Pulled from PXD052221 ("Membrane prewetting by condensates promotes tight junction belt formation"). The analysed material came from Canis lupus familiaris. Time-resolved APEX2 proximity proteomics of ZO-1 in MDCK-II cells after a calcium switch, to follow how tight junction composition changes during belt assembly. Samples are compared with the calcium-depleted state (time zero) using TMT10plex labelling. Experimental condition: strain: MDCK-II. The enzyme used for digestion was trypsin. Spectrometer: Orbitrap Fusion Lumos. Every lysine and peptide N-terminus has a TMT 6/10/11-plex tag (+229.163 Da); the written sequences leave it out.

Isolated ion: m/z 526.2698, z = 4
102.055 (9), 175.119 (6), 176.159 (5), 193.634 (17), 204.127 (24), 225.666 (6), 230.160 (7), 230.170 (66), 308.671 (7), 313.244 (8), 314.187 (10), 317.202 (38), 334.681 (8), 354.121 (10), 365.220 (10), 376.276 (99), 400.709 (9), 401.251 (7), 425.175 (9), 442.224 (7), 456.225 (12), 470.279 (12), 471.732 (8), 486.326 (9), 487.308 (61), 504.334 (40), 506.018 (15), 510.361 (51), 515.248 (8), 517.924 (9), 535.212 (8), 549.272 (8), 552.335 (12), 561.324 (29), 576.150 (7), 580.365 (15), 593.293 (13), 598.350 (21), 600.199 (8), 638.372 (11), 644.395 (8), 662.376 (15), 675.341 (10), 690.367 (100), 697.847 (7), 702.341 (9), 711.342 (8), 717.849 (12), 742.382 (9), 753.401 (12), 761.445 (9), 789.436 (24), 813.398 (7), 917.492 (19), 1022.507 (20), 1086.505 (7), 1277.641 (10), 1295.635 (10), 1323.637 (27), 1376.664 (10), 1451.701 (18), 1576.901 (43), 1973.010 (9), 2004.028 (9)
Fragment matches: [(376.276, "y1"), (504.334, "y2"), (515.248, "y7^2+"), (1086.505, "y8"), (593.293, "y9^2+"), (317.202, "b1"), (561.324, "b3"), (690.367, "b4"), (789.436, "b5"), (917.492, "b6"), (1323.637, "b10"), (1451.701, "b12"), (486.326, "y2-18"), (487.308, "y2-17"), (644.395, "y4-64"), (1022.507, "y8-64"), (697.847, "y11-18^2+"), (1376.664, "b11-18"), (662.376, "a4"), (761.445, "a5"), (1295.635, "a10"), (102.055, "E immonium"), (230.170, "whole tag")]
Peptide candidates: {"SPFEVQVGPEAGM(ox)QK plus an aluminium ion in place of three protons (+23.958 Da), site not determined": "85%", "something unlisted": "15%"}
From protein: Filamin B (FLNB, A0A8C0PEU4); Protein's organism: Canis lupus